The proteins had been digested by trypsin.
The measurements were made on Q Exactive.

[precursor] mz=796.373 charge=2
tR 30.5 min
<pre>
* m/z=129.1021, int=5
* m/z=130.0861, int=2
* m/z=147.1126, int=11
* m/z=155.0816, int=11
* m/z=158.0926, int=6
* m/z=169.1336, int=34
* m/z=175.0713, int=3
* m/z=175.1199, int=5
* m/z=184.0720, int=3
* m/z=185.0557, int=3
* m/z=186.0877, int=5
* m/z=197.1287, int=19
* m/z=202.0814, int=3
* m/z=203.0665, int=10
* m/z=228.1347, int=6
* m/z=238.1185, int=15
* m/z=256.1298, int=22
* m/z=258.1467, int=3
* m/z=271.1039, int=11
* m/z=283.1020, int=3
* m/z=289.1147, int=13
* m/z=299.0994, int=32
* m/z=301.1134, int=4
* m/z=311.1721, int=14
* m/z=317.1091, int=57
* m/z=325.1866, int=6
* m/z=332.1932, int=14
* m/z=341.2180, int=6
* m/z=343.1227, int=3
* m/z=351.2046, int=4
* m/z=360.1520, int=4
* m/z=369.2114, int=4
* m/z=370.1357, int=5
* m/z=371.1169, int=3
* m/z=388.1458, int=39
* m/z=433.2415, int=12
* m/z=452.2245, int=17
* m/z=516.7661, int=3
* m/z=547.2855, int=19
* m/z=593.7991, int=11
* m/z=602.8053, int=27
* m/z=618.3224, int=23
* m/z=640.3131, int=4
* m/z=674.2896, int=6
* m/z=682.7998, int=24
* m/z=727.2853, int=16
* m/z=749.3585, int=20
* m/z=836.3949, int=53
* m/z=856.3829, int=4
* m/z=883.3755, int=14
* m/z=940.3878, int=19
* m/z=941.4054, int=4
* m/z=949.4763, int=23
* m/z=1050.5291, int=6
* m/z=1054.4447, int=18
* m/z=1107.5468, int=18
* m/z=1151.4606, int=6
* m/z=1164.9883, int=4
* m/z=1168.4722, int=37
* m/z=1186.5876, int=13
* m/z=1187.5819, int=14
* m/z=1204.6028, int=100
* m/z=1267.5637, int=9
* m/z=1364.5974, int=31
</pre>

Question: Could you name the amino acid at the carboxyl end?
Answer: R (arginine).

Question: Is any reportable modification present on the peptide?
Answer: Yes, specifically carbamidomethylation on C11.

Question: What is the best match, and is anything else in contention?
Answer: GAVPVNNGGVC(cam)DNYR
Assignment confidence: 99%
Next best: n/a

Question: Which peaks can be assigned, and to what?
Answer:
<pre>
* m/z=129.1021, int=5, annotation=unassigned
* m/z=130.0861, int=2, annotation=unassigned
* m/z=147.1126, int=11, annotation=unassigned
* m/z=155.0816, int=11, annotation=unassigned
* m/z=158.0926, int=6, annotation=y1-NH3
* m/z=169.1336, int=34, annotation=unassigned
* m/z=175.0713, int=3, annotation=unassigned
* m/z=175.1199, int=5, annotation=y1
* m/z=184.0720, int=3, annotation=unassigned
* m/z=185.0557, int=3, annotation=unassigned
* m/z=186.0877, int=5, annotation=unassigned
* m/z=197.1287, int=19, annotation=unassigned
* m/z=202.0814, int=3, annotation=unassigned
* m/z=203.0665, int=10, annotation=unassigned
* m/z=228.1347, int=6, annotation=b3
* m/z=238.1185, int=15, annotation=unassigned
* m/z=256.1298, int=22, annotation=unassigned
* m/z=258.1467, int=3, annotation=unassigned
* m/z=271.1039, int=11, annotation=unassigned
* m/z=283.1020, int=3, annotation=unassigned
* m/z=289.1147, int=13, annotation=unassigned
* m/z=299.0994, int=32, annotation=unassigned
* m/z=301.1134, int=4, annotation=unassigned
* m/z=311.1721, int=14, annotation=internal PVN
* m/z=317.1091, int=57, annotation=unassigned
* m/z=325.1866, int=6, annotation=b4
* m/z=332.1932, int=14, annotation=unassigned
* m/z=341.2180, int=6, annotation=unassigned
* m/z=343.1227, int=3, annotation=unassigned
* m/z=351.2046, int=4, annotation=unassigned
* m/z=360.1520, int=4, annotation=unassigned
* m/z=369.2114, int=4, annotation=unassigned
* m/z=370.1357, int=5, annotation=unassigned
* m/z=371.1169, int=3, annotation=unassigned
* m/z=388.1458, int=39, annotation=unassigned
* m/z=433.2415, int=12, annotation=unassigned
* m/z=452.2245, int=17, annotation=y3
* m/z=516.7661, int=3, annotation=unassigned
* m/z=547.2855, int=19, annotation=unassigned
* m/z=593.7991, int=11, annotation=unassigned
* m/z=602.8053, int=27, annotation=unassigned
* m/z=618.3224, int=23, annotation=unassigned
* m/z=640.3131, int=4, annotation=unassigned
* m/z=674.2896, int=6, annotation=y12-NH3 2+
* m/z=682.7998, int=24, annotation=y12 2+
* m/z=727.2853, int=16, annotation=y5
* m/z=749.3585, int=20, annotation=b9-NH3
* m/z=836.3949, int=53, annotation=unassigned
* m/z=856.3829, int=4, annotation=unassigned
* m/z=883.3755, int=14, annotation=y7
* m/z=940.3878, int=19, annotation=y8
* m/z=941.4054, int=4, annotation=unassigned
* m/z=949.4763, int=23, annotation=unassigned
* m/z=1050.5291, int=6, annotation=unassigned
* m/z=1054.4447, int=18, annotation=y9
* m/z=1107.5468, int=18, annotation=unassigned
* m/z=1151.4606, int=6, annotation=y10-NH3
* m/z=1164.9883, int=4, annotation=unassigned
* m/z=1168.4722, int=37, annotation=y10
* m/z=1186.5876, int=13, annotation=unassigned
* m/z=1187.5819, int=14, annotation=unassigned
* m/z=1204.6028, int=100, annotation=unassigned
* m/z=1267.5637, int=9, annotation=y11
* m/z=1364.5974, int=31, annotation=y12
</pre>

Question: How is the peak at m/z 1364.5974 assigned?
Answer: m/z 1364.5974 = y12; the last 12 residues (PVNNGGVCDNYR), charge 1+.

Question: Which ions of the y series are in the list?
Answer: y1, y3, y5, y7, y8, y9, y10, y11 and y12.

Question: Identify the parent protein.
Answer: Nuclear migration protein nudC (PANT1444_LOCUS14304, A0A7S0HR82), residues 156 to 170.

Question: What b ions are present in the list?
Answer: b3 and b4.